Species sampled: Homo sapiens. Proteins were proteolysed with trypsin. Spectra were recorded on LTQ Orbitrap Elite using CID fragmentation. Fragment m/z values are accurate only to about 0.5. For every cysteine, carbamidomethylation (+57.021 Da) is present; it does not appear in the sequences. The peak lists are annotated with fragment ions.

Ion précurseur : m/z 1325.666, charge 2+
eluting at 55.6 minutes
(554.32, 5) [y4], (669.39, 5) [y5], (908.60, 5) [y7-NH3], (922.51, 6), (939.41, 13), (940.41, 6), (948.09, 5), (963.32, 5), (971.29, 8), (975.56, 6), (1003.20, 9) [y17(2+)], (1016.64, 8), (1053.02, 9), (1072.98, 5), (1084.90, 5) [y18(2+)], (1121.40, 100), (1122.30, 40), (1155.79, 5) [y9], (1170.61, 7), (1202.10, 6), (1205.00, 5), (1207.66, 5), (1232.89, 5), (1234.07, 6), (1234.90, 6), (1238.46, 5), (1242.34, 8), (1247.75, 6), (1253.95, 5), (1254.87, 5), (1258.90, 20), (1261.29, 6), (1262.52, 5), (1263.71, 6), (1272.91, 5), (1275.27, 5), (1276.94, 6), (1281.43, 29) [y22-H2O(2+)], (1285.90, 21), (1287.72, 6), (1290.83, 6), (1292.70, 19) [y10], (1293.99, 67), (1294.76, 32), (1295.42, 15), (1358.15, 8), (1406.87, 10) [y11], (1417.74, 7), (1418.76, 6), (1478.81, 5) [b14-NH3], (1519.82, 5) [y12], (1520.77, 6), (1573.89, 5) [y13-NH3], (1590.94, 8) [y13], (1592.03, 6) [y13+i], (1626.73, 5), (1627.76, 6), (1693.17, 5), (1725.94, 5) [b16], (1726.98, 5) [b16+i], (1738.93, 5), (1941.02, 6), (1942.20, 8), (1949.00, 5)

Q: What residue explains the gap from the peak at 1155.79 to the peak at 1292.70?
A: The peaks are 136.91 apart, matching histidine (H) with residue mass 137.06.

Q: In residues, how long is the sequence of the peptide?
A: It has 23 residues.

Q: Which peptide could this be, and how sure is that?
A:
* AIANLYGPLM[+15.9949]ALNHMVQQDYFPK [0.99]